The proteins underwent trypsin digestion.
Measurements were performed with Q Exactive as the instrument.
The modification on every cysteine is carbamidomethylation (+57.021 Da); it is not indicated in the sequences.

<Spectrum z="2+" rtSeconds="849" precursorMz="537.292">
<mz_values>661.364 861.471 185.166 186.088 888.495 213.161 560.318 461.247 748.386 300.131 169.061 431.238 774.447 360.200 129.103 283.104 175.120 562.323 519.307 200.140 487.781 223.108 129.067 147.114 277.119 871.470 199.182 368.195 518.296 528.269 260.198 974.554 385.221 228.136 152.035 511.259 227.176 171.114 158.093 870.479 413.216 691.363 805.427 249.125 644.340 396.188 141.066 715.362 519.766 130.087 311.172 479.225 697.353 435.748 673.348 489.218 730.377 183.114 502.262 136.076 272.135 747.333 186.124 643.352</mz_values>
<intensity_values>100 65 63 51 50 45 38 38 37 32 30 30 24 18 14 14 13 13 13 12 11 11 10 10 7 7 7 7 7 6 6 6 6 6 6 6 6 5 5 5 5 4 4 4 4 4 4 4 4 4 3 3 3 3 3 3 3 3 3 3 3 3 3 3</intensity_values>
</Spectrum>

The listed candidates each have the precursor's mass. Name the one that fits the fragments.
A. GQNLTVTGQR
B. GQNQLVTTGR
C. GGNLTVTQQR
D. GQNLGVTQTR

Answer: A

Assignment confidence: 99%
Annotated peaks: y_6 661.364; b_2 186.088; y_8 888.495; y_5 560.318; y_4 461.247; b_3 300.131; b_2-NH3 169.061; y_7 774.447; y_3 360.200; b_3-NH3 283.104; y_1 175.120; NL-CO internal 200.140; y_8-NH3 871.470; a_4 385.221; NL internal 228.136; a_2 158.093; y_8-H2O 870.479; b_4 413.216; y_6-NH3 644.340; b_4-NH3 396.188; b_7-NH3 697.353; y_8-H2O(2+) 435.748; a_3 272.135; y_6-H2O 643.352